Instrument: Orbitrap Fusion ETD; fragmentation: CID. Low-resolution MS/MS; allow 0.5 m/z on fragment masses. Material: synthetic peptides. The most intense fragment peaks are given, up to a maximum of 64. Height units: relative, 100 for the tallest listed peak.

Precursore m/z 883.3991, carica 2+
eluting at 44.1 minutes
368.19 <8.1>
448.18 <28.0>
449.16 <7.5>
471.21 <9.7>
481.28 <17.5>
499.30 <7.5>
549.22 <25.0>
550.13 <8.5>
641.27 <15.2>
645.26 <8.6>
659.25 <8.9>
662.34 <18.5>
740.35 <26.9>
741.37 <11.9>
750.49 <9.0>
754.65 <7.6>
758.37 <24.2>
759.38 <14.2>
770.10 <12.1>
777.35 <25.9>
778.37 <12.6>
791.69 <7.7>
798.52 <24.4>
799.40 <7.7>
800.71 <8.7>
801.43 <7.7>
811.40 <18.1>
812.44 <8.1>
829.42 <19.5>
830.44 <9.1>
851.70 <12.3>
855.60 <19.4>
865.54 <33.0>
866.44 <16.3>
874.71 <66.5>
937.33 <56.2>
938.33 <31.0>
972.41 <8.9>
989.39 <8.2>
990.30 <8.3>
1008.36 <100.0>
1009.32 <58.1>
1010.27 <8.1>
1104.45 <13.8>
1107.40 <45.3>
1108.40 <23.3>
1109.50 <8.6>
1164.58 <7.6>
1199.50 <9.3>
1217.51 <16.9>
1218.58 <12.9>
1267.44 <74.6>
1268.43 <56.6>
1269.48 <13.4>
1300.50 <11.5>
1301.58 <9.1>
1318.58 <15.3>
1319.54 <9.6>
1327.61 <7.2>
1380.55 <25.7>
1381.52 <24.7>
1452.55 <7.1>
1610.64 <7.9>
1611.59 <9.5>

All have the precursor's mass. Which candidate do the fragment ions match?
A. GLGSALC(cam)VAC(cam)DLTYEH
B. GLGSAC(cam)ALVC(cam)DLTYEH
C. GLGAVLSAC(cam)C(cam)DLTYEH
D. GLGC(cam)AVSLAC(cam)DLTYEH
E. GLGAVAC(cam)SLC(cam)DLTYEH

The answer is A, GLGSALC(cam)VAC(cam)DLTYEH.

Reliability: 99%
Peak assignments:
b5-18: 368.19
y3: 448.18
y3 M+1: 449.16
a6: 471.21
b6-18: 481.28
b6: 499.30
y4: 549.22
y4 M+1: 550.13
b7-18: 641.27
y5-17: 645.26
b7: 659.25
y5: 662.34
b8-18: 740.35
b8-18 M+1: 741.37
b8: 758.37
b8 M+1: 759.38
y13(2+): 770.10
y6: 777.35
y6 M+1: 778.37
y14(2+): 798.52
a9: 801.43
b9-18: 811.40
b9-18 M+1: 812.44
b9: 829.42
b9 M+1: 830.44
parent-18(2+): 874.71
y7: 937.33
y7 M+1: 938.33
b10: 989.39
y8: 1008.36
y8 M+1: 1009.32
b11: 1104.45
y9: 1107.40
y9 M+1: 1108.40
b12-18: 1199.50
b12: 1217.51
b12 M+1: 1218.58
y10: 1267.44
y10 M+1: 1268.43
b13-18: 1300.50
b13-18 M+1: 1301.58
b13: 1318.58
b13 M+1: 1319.54
y11: 1380.55
y11 M+1: 1381.52
b15: 1610.64
b15 M+1: 1611.59